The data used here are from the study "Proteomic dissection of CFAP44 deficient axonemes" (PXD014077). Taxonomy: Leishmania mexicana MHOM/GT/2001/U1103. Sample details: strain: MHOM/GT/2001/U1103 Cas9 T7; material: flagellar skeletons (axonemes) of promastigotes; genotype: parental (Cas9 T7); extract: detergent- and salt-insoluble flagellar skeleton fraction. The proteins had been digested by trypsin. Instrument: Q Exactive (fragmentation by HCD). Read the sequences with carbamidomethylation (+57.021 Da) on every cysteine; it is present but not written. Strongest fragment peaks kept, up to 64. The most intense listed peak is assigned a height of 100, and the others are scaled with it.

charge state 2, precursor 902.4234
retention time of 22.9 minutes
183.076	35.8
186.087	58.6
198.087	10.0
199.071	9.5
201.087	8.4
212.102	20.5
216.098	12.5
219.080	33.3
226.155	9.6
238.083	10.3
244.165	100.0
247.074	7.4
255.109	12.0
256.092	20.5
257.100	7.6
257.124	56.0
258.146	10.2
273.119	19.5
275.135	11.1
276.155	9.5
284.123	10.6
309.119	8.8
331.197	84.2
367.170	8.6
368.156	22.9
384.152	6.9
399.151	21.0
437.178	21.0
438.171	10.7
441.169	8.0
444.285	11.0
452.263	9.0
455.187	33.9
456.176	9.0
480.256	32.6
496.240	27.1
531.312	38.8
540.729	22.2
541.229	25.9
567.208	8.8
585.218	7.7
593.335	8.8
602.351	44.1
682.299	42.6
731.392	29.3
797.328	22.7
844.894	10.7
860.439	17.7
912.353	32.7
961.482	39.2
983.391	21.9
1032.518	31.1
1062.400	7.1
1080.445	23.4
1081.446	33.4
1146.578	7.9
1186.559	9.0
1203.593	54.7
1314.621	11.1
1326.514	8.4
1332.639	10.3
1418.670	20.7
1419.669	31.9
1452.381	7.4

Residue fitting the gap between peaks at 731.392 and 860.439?
The residue mass of glutamate (E) is 129.043, which matches the gap of 129.047.

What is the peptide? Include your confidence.
EAGQSQGNATEEASLSPK
Probability: 99%

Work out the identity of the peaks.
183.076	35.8 b2-H2O
186.087	58.6 int GQ
198.087	10.0 int QS-H2O
199.071	9.5 none
201.087	8.4 b2
212.102	20.5 none
216.098	12.5 int QS
219.080	33.3 none
226.155	9.6 y2-H2O
238.083	10.3 none
244.165	100.0 y2
247.074	7.4 none
255.109	12.0 int GQS-H2O
256.092	20.5 none
257.100	7.6 none
257.124	56.0 int AGQ
258.146	10.2 none
273.119	19.5 int GQS
275.135	11.1 none
276.155	9.5 none
284.123	10.6 none
309.119	8.8 none
331.197	84.2 y3
367.170	8.6 none
368.156	22.9 b4-H2O
384.152	6.9 none
399.151	21.0 none
437.178	21.0 none
438.171	10.7 none
441.169	8.0 none
444.285	11.0 y4
452.263	9.0 none
455.187	33.9 b5-H2O
456.176	9.0 b5-NH3
480.256	32.6 none
496.240	27.1 none
531.312	38.8 y5
540.729	22.2 none
541.229	25.9 none
567.208	8.8 none
585.218	7.7 none
593.335	8.8 none
602.351	44.1 y6
682.299	42.6 none
731.392	29.3 y7
797.328	22.7 none
844.894	10.7 none
860.439	17.7 y8
912.353	32.7 none
961.482	39.2 y9
983.391	21.9 none
1032.518	31.1 y10
1062.400	7.1 none
1080.445	23.4 none
1081.446	33.4 none
1146.578	7.9 none
1186.559	9.0 y12-NH3
1203.593	54.7 y12
1314.621	11.1 y13-NH3
1326.514	8.4 none
1332.639	10.3 none
1418.670	20.7 y14
1419.669	31.9 y14 13C
1452.381	7.4 none

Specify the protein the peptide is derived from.
Uncharacterized protein (LMXM_13_0070, E9AP41), residues 37 to 54.

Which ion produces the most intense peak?
What appears at m/z 244.165 is y2, namely the last 2 residues (PK), charge 1+.

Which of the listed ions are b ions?
b2.

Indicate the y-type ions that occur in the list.
y2, y3, y4, y5, y6, y7, y8, y9, y10, y12 and y14.